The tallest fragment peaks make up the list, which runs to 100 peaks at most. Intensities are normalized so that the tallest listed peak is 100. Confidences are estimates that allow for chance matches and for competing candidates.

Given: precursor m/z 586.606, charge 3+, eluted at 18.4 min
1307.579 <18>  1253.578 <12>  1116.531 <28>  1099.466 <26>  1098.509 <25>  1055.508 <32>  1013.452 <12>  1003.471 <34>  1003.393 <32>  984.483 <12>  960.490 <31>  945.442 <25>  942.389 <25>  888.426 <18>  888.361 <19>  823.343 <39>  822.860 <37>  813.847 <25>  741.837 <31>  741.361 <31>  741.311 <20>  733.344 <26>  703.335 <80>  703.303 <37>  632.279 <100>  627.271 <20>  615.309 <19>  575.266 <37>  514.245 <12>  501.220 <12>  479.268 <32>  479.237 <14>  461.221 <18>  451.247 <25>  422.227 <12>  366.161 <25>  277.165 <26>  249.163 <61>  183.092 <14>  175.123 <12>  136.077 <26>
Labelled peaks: 175.123 (y(1)) | 461.221 (y(4)) | 575.266 (y(5)) | 632.279 (y(6)) | 703.303 (y(7)) | 888.361 (y(9)) | 1003.393 (y(10)) | 1116.531 (y(11)) | 1253.578 (y(12)) | 627.271 (y(12)^2+) | 741.311 (y(15)^2+) | 822.860 (y(16)^2+) | 277.165 (b(2)) | 984.483 (b(9)) | 1055.508 (b(10)) | 1098.509 (y(11)-18) | 1099.466 (y(11)-17) | 813.847 (y(16)-18^2+) | 249.163 (a(2)) | 366.161 (int GGNH) | 422.227 (int GNHI) | 136.077 (immonium Y)
Interpretation: LYGGNHIDNAAGNGNDR
Conf.: very strong
Modifications: none; Calculated monoisotopic mass: 1756.7877 Da; Bond coverage: 12 of 16; Neutral mass: 1756.796 Da; Order taken from the database: G3-N5, G14-D16

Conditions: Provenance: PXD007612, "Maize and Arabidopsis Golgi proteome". The study's record names Arabidopsis thaliana and Zea mays. The enzyme used for digestion was trypsin. The peptides were measured on TripleTOF 5600.